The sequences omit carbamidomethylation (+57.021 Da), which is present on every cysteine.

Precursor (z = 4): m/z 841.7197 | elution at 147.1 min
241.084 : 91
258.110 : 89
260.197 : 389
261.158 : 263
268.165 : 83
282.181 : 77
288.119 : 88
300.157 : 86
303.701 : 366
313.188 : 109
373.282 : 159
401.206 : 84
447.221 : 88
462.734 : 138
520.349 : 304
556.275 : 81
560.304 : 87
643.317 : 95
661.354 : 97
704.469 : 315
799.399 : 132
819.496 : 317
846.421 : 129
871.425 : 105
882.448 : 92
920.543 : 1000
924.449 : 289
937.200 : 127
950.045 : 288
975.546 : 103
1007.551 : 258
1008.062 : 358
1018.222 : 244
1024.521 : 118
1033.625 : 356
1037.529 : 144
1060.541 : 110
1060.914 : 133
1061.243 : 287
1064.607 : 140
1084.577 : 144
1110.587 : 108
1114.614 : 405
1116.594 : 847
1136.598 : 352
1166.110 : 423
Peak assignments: 260.197 y(2)+; 373.282 y(3)+; 520.349 y(4)+; 704.469 y(6)+; 819.496 y(7)+; 920.543 y(8)+; 1033.625 y(9)+; 950.045 y(17)++; 1007.551 y(18)++; 1114.614 y(20)++; 313.188 b(3)+; 556.275 b(5)+; 924.449 b(8)+; 462.734 b(8)++; 1037.529 b(9)+; 1136.598 b(10)+; 1116.594 b(20)++; 1166.110 b(21)++; 560.304 b(10)-NH3++; 258.110 internal-QE; 261.158 internal-LF; 288.119 internal-TDA; 300.157 internal-IDA; 447.221 internal-DALF
Putative IDs:
- LAQENPDRIVTIDAARPLEEVITDALFIIK: 99%
Precursor error: +1.4 ppm | Intensity explained: 68% | Bonds covered: 15 of 29 | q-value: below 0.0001 | Observed mass: 3362.850 Da

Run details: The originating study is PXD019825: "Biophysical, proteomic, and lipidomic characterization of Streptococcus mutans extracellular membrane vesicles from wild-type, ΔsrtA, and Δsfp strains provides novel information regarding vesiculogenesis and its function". Sample species: Streptococcus mutans serotype C. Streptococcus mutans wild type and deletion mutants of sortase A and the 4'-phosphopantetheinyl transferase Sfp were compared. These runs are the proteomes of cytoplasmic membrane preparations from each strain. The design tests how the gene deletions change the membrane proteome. The proteins underwent trypsin digestion. Mass spectrometer used: Q Exactive HF.